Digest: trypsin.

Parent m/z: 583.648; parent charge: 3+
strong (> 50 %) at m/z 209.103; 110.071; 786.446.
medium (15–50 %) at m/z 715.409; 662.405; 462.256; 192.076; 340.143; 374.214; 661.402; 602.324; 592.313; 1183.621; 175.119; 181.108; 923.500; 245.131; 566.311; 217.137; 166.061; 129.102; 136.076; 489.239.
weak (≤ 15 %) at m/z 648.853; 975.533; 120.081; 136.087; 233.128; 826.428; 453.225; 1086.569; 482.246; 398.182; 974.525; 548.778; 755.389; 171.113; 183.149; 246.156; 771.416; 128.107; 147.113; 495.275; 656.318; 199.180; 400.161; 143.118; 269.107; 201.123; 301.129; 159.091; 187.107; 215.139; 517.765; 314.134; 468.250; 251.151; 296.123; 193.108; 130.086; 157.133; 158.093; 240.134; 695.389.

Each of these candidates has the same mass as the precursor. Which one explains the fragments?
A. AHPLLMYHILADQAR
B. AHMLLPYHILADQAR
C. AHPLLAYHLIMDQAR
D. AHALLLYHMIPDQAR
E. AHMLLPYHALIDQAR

AHMLLPYHALIDQAR, choice E.

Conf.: 0.99
Assignments: 110.07 [H immonium], 136.08 [Y immonium], 158.09 [y1-NH3], 175.12 [y1], 181.11 [a2], 209.10 [b2], 217.14 [internal ML-CO], 245.13 [internal ML], 246.16 [y2], 269.11 [internal HM], 301.13 [internal YH], 340.14 [b3], 374.21 [y3], 398.18 [internal PYH], 453.23 [b4], 462.26 [y8 2+], 482.25 [b8 2+], 489.24 [y4], 495.28 [internal HMLL], 517.77 [b9 2+], 566.31 [b5], 592.31 [y10 2+], 602.32 [y5], 648.85 [y11 2+], 695.39 [internal PYHALI], 715.41 [y6], 786.45 [y7], 826.43 [b7], 923.50 [y8], 1086.57 [y9], 1183.62 [y10]